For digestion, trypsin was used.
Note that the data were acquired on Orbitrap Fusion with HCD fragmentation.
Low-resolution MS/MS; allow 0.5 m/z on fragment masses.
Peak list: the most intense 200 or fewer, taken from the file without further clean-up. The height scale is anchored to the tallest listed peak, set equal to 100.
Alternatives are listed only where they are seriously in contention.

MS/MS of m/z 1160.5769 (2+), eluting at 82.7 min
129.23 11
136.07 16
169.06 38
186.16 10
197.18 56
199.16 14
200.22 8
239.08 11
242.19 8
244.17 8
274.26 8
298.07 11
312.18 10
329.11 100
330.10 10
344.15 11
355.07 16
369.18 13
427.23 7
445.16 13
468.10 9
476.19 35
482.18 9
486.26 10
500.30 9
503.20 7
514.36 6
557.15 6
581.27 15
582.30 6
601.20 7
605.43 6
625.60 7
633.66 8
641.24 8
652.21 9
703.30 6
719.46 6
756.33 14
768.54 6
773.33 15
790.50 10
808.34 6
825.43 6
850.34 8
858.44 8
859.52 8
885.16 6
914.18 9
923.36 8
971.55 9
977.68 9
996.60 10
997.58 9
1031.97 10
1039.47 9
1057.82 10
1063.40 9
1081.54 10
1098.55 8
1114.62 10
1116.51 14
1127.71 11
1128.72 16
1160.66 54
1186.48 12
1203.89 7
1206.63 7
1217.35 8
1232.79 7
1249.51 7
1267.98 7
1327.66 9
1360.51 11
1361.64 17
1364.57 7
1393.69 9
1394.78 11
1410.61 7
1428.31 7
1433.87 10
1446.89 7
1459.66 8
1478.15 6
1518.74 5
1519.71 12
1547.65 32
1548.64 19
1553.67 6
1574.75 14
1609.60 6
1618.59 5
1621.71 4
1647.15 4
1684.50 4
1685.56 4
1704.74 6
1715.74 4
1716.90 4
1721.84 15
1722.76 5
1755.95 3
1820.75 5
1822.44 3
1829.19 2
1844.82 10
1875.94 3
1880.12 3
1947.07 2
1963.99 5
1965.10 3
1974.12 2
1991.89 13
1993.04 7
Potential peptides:
1) LIDGTVFDSSVARGEPAEFPVN | strong, 90%
PTMs: none
Termini: one end was not made by the enzyme
Interpreted peaks: 199.16 is a2; 312.18 is y3-NH3; 329.11 is y3; 476.19 is y4; 482.18 is b5-H2O; 500.30 is b5; 581.27 is b6-H2O; 582.30 is b6-H2O isotope; 605.43 is y5; 756.33 is y7-NH3; 773.33 is y7; 858.44 is b17^2; 996.60 is b19^2; 1098.55 is y10-NH3; 1116.51 is b11-H2O; 1186.48 is y11; 1361.64 is b13; 1459.66 is y14; 1519.71 is a15; 1547.65 is b15; 1548.64 is b15 isotope; 1574.75 is y15; 1704.74 is y16-NH3; 1715.74 is b17; 1716.90 is b17 isotope; 1721.84 is y16; 1722.76 is y16 isotope; 1820.75 is y17; 1844.82 is b18; 1963.99 is a19; 1991.89 is b19; 1993.04 is b19 isotope